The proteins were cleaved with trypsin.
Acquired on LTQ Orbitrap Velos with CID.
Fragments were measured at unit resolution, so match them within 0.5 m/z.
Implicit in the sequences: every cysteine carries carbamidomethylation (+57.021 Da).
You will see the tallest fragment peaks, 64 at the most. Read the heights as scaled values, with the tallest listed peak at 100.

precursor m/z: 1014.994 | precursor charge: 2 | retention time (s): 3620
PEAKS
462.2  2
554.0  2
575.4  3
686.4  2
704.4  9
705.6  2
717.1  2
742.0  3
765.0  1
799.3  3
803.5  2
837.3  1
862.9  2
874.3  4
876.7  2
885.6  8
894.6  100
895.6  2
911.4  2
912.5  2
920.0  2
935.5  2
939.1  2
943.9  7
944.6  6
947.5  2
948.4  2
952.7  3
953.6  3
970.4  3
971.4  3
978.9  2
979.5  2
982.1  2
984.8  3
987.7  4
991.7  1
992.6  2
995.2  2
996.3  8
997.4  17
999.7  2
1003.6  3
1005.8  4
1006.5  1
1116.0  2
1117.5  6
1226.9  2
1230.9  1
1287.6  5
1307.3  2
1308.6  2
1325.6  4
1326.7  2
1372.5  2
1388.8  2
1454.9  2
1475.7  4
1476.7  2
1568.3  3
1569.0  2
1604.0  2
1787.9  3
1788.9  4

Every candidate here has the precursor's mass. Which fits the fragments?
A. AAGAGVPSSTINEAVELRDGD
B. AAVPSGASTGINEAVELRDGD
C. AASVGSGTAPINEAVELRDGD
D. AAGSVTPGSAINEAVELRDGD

Selected: B, AAVPSGASTGINEAVELRDGD.

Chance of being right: 99%
Assignments: {"y(4)": 462.2, "y(5) +L": 575.4, "y(6) +E": 704.4, "y(7) +V": 803.5, "y(8) +A": 874.3, "y(9) +E": 1003.6, "y(10) +N": 1117.5, "y(12) +GI": 1287.6, "y(13) +T": 1388.8, "y(14) +S": 1475.7, "y(18)": 1787.9, "y(18)^2": 894.6, "y(19)^2 +V": 943.9, "y(20)^2 +A": 979.5, "b(10)": 799.3, "b(11) +I": 912.5, "b(15)": 1325.6, "b(16) +E": 1454.9, "y(18)-18^2": 885.6, "b(15)-17": 1308.6, "b(15) iso1": 1326.7, "y(14) iso1": 1476.7, "y(18) iso1": 1788.9}